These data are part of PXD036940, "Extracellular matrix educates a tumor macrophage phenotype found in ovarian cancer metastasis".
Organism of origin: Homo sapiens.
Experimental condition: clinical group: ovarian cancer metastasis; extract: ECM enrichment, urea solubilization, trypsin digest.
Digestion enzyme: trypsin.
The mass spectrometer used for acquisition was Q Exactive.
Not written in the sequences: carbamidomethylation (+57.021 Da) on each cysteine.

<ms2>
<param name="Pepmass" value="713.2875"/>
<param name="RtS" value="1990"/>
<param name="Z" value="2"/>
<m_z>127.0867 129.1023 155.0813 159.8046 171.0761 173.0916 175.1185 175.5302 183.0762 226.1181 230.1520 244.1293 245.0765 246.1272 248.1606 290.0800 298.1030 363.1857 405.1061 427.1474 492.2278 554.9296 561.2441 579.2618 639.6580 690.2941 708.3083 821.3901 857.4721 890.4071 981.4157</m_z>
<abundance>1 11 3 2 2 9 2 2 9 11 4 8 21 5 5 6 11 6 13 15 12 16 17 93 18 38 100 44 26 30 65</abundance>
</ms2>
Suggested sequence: EADECIESEDKT [99%]
Molecular formula: C55H88N14O28S; Calculated mass: 1424.5613 Da; Precursor error: -0.6 ppm; Explained intensity: 79%; Backbone bonds with an ion: 7 of 11; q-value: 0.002; Source protein: Olfactomedin-like protein 1 (OLFML1, Q6UWY5); Protein positions: 107-118; Organism: Homo sapiens; Precursor neutral mass: 1424.560 Da; Stretches of unproven order: E1-E4, K11-T12
Interpreted peaks: a2 173.0916, b2-H2O 183.0762, y2-H2O 230.1520, internal-DK 244.1293, internal-DE 245.0765, y2 248.1606, internal-EC 290.0800, b3-H2O 298.1030, y3 363.1857, internal-DEC 405.1061, b4-H2O 427.1474, y4 492.2278, y5-H2O 561.2441, y5 579.2618, y6-H2O 690.2941, y6 708.3083, y7 821.3901, y8 981.4157